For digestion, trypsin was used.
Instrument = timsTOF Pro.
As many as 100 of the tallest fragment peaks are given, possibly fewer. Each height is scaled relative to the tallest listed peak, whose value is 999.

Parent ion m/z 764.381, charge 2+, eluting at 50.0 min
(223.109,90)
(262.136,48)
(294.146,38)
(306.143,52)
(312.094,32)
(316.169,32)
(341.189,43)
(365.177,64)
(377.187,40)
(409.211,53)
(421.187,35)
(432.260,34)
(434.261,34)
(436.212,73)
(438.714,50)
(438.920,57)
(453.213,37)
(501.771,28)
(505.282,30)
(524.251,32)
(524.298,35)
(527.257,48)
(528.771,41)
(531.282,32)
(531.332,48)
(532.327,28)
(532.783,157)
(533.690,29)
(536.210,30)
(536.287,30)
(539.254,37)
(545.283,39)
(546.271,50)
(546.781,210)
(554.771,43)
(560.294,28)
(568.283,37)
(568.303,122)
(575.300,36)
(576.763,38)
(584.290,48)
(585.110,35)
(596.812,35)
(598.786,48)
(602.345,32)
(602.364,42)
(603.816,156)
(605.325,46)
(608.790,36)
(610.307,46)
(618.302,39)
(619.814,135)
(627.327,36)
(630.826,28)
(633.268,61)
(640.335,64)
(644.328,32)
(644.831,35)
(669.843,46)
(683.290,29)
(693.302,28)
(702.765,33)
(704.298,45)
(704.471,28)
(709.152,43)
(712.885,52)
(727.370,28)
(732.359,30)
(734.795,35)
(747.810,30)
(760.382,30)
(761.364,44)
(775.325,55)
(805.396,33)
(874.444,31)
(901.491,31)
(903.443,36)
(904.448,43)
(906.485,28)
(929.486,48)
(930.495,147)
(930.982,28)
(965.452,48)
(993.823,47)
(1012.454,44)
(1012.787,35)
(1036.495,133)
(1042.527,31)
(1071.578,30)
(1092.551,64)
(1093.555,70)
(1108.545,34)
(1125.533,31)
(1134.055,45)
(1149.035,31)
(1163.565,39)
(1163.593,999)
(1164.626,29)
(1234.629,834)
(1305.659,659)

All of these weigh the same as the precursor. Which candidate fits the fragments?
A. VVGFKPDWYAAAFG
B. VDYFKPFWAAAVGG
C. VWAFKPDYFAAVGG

Candidate A: VVGFKPDWYAAAFG.

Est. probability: 99%
Fragment ions: 223.109 [y2] | 294.146 [y3] | 365.177 [y4] | 436.212 [y5] | 1125.533 [y10] | 531.332 [b5] | 929.486 [b8] | 1092.551 [b9] | 546.781 [b9(2+)] | 1163.593 [b10] | 1234.629 [b11] | 1305.659 [b12] | 644.328 [b12-H2O(2+)] | 644.831 [b12-NH3(2+)] | 901.491 [a8] | 306.143 [internal-YAA] | 421.187 [internal-WYA] | 432.260 [internal-VGFK] | 633.268 [internal-PDWYA] | 1093.555 [b9+i]